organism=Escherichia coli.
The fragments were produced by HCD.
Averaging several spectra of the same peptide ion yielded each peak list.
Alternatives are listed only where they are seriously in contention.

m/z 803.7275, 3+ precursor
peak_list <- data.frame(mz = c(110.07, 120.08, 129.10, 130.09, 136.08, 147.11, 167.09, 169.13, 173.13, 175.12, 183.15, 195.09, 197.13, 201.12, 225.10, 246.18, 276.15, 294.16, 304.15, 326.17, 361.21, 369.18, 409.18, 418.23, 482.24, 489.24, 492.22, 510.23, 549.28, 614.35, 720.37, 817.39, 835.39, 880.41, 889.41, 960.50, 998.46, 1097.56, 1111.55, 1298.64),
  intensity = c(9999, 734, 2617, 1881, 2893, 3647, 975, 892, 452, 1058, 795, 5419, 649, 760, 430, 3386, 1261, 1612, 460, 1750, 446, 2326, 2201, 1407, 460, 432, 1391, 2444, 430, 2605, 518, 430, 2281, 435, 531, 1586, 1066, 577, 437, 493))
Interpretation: HGVDTPIDYLNSHGTSTPVGDVK
Assignment confidence: 99%
Modifications: none | Chemical formula: C104H161N29O37 | Calculated mass: 2408.1608 Da | Share of listed intensity explained: 93% | Residues whose order the peaks leave open: H1-G2, N11-S12, G14-T17, P18-V19
Annotation: 110.07 -> Imm-H, 129.10 -> y1-H2O, 130.09 -> y1-NH3, 136.08 -> Imm-Y, 147.11 -> y1, 167.09 -> a2, 169.13 -> int. PV-CO, 195.09 -> b2, 197.13 -> int. PV, 225.10 -> int. SH, 246.18 -> y2, 276.15 -> b3-H2O, 294.16 -> b3, 304.15 -> b6 2+, 326.17 -> int. PID, 361.21 -> y3, 369.18 -> int. PVGD, 409.18 -> b4, 418.23 -> y4, 482.24 -> a5, 489.24 -> int. PIDY, 492.22 -> b5-H2O, 510.23 -> b5, 549.28 -> y11 2+, 614.35 -> y6, 720.37 -> b7, 817.39 -> b8-H2O, 835.39 -> b8, 889.41 -> b17-H2O 2+, 960.50 -> y10, 998.46 -> b9, 1097.56 -> y11, 1111.55 -> b10, 1298.64 -> y13